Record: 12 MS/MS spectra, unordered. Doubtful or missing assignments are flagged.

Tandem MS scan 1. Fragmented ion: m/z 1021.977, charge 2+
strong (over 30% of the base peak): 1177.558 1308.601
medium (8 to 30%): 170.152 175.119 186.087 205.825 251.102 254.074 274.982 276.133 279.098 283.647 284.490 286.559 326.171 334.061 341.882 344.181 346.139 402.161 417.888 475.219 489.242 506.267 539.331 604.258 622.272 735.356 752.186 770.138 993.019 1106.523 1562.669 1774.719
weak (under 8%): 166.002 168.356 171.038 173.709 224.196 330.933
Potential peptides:
* DYLETLMASQQAADW[Dioxidation]IR, probability 0.40
Marked peaks:
175.119 → y1+
251.102 → a2+
279.098 → b2+
326.171 → internal LET-H2O
344.181 → internal LET
475.219 → internal ETLM
489.242 → y3-NH3+
506.267 → y3+
604.258 → b5-H2O+
622.272 → b5+
735.356 → b6+
1106.523 → y9+
1177.558 → y10+
1308.601 → y11+

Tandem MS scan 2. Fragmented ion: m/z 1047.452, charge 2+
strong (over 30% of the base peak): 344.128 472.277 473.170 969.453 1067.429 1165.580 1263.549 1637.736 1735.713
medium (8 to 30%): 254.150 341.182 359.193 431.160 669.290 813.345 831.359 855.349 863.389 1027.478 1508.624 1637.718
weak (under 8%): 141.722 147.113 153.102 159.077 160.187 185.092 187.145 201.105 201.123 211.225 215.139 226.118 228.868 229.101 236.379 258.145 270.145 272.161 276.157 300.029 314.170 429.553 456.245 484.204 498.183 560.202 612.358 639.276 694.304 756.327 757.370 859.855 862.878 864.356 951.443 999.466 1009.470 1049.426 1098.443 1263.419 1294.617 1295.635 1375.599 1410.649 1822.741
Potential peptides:
* ASLSPMDEPVPDSES[Phospho]PVEK, probability 0.98
Monoisotopic mass: 2092.8912 Da
Marked peaks:
147.113 → y1+
159.077 → b2+
185.092 → internal SP
201.105 → internal PM-CO
201.123 → internal SL
229.101 → internal PM
254.150 → b3-H2O+
258.145 → y2-H2O+
272.161 → b3+
276.157 → y2+
341.182 → b4-H2O+
344.128 → internal PMD
359.193 → b4+
431.160 → internal SPMD
456.245 → b5+
472.277 → y4+
473.170 → internal PMDE
639.276 → y5+
669.290 → internal PMDEPV
757.370 → y7-H3PO4+
813.345 → b8-H2O+
831.359 → b8+
855.349 → y7+
859.855 → y15-NH3++
969.453 → y9-H3PO4+
1009.470 → b10-H2O+
1027.478 → b10+
1049.426 → y9-H2O+
1067.429 → y9+
1165.580 → y11-H3PO4+
1263.549 → y11+
1294.617 → y12-H3PO4+
1637.736 → y15-H3PO4+
1735.713 → y15+
1822.741 → y16+

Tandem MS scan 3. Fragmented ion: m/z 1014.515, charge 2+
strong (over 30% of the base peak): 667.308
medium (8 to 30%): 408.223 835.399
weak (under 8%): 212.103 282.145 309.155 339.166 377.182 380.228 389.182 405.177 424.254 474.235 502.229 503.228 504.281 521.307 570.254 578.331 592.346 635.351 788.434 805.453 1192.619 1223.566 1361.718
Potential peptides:
* AVPNPVINPYQPAPPSGYF, probability 0.90
Monoisotopic mass: 2027.0153 Da
Marked peaks:
212.103 → internal PN
282.145 → internal PPS
309.155 → internal PNP
339.166 → internal PPSG
389.182 → internal PYQ
405.177 → internal PSGY
408.223 → internal VPNP
424.254 → internal NPVI
502.229 → internal PPSGY
503.228 → internal NPYQ
521.307 → internal PNPVI
570.254 → y5+
578.331 → b6+
635.351 → internal PNPVIN
667.308 → y6+
788.434 → b8-NH3+
805.453 → b8+
835.399 → y8+
1223.566 → y11+
1361.718 → b13+

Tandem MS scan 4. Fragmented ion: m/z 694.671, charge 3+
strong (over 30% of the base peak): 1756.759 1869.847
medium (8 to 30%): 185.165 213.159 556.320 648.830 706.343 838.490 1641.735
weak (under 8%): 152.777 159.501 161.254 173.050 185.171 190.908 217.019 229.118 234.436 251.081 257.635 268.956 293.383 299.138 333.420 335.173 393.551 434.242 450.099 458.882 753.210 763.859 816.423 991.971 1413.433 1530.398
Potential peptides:
* VLLDDDDAEEEGPKPGLGGR, probability 0.90
Monoisotopic mass: 2080.9913 Da
Marked peaks:
185.165 → a2+
213.159 → b2+
229.118 → internal LD
556.320 → y6+
648.830 → y13++
706.343 → y14++
838.490 → y9+
991.971 → y19++
1641.735 → y16+
1756.759 → y17+
1869.847 → y18+

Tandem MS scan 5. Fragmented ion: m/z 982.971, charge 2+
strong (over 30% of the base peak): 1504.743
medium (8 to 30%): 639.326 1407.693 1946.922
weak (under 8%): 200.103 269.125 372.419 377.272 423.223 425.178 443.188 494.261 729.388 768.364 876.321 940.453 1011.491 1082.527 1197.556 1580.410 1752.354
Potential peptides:
* QASSSPPIDAATAEPYGFR, probability 0.90
Monoisotopic mass: 1963.9276 Da
Marked peaks:
200.103 → b2+
269.125 → b3-H2O+
423.223 → internal PPID
443.188 → b5-H2O+
494.261 → internal PPIDA
639.326 → y5+
768.364 → y6+
940.453 → y8+
1011.491 → y9+
1082.527 → y10+
1407.693 → y13+
1504.743 → y14+

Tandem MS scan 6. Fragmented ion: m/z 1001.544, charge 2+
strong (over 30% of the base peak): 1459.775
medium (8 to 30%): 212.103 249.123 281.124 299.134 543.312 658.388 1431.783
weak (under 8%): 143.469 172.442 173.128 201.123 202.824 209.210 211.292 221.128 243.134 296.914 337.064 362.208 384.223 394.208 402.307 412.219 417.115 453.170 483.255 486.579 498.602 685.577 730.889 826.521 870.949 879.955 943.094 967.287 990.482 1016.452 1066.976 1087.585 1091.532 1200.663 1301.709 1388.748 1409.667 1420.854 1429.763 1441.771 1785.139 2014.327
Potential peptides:
* SISLTRPGSSTLTSAPNSIL, probability 0.90
Monoisotopic mass: 2001.0742 Da
Marked peaks:
173.128 → a2+
201.123 → b2+
212.103 → internal PN
281.124 → internal PNS-H2O
299.134 → internal PNS
412.219 → internal PNSI
543.312 → y5+
658.388 → b6+
870.949 → b18-NH3++
1087.585 → b11+
1200.663 → b12+
1301.709 → b13+
1388.748 → b14+
1431.783 → a15+
1441.771 → b15-H2O+
1459.775 → b15+

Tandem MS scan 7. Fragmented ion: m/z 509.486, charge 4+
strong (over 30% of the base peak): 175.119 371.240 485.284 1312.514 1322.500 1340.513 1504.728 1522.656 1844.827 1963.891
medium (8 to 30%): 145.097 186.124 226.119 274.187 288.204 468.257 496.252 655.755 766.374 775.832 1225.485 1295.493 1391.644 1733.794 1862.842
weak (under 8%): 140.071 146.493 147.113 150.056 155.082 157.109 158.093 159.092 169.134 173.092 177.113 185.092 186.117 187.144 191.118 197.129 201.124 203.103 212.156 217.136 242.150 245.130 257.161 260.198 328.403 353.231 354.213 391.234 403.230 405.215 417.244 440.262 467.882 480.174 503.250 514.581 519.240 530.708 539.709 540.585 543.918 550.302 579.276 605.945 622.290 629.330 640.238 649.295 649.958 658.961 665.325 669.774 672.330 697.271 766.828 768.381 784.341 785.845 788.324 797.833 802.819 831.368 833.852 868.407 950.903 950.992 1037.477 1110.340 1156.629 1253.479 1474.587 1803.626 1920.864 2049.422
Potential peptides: no reliable match

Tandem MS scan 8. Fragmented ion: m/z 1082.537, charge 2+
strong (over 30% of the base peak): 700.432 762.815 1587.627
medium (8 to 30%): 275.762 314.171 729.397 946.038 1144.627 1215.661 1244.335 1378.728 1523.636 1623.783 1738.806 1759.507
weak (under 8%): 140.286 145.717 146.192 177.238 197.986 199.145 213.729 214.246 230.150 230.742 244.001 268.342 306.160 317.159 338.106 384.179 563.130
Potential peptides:
* VVDLDDEYADTDIPTTLIR, probability 0.90
Monoisotopic mass: 2163.0583 Da
Marked peaks:
199.145 → b2+
314.171 → b3+
700.432 → y6+
1144.627 → y10+
1215.661 → y11+
1378.728 → y12+

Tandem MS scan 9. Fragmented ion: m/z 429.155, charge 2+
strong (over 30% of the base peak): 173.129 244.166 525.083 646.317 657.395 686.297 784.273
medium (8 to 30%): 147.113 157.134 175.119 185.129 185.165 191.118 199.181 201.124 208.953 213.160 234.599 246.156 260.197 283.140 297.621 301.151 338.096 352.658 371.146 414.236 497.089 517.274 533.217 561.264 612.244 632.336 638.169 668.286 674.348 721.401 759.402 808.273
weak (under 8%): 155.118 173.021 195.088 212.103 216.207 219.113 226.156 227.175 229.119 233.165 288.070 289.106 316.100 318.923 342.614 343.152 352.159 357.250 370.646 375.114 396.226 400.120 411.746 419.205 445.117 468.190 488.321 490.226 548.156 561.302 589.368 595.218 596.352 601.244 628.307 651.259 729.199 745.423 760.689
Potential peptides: no reliable match

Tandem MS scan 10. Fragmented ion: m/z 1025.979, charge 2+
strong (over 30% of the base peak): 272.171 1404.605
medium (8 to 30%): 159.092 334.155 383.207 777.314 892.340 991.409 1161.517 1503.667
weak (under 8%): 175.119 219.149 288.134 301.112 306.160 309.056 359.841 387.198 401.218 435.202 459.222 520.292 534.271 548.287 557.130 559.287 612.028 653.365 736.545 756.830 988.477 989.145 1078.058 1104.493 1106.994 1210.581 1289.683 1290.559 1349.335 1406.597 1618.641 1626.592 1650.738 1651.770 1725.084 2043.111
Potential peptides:
* LTWFVNEGLVDGW[Dioxidation]DDPR, probability 0.85
Monoisotopic mass: 2049.9432 Da
Marked peaks:
159.092 → imm(W)
175.119 → y1+
272.171 → y2+
288.134 → internal TW
301.112 → internal NEG
306.160 → internal WF-CO
334.155 → internal WF
383.207 → b3-H2O+
387.198 → y3+
401.218 → b3+
435.202 → internal TWF
520.292 → a4+
534.271 → internal TWFV
548.287 → b4+
777.314 → y6+
892.340 → y7+
991.409 → y8+
1104.493 → y9+
1161.517 → y10+
1290.559 → y11+
1404.605 → y12+
1503.667 → y13+
1650.738 → y14+

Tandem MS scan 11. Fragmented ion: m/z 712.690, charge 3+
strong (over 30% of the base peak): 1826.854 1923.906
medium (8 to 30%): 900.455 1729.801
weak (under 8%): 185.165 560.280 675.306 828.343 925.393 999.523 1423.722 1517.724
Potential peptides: no peptide assigned

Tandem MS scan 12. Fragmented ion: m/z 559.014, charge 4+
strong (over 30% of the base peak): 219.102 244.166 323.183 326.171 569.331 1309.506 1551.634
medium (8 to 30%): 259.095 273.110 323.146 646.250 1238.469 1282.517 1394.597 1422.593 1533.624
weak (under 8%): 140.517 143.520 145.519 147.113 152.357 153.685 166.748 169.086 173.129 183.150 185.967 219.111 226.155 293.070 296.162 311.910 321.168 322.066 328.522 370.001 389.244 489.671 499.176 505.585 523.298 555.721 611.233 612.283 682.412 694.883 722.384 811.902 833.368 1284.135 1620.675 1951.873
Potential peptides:
* EYFGQFGEIEAIELPIDPK with a calcium ion in place of two protons (+37.947 Da) (unlocalised), probability 0.40
Marked peaks:
147.113 → y1+
226.155 → y2-H2O+
244.166 → y2+
326.171 → internal PID
569.331 → y5+
682.412 → y6+
1238.469 → b10+
1309.506 → b11+
1394.597 → a12+
1422.593 → b12+
1533.624 → b13-H2O+
1551.634 → b13+

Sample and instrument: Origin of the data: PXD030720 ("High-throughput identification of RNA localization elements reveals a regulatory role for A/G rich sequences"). Taxonomy: Mus musculus. The protein sample was treated with trypsin for digestion. Which instrument? Q Exactive HF. Fragments with a clear isotope pattern were recalculated as singly charged ions.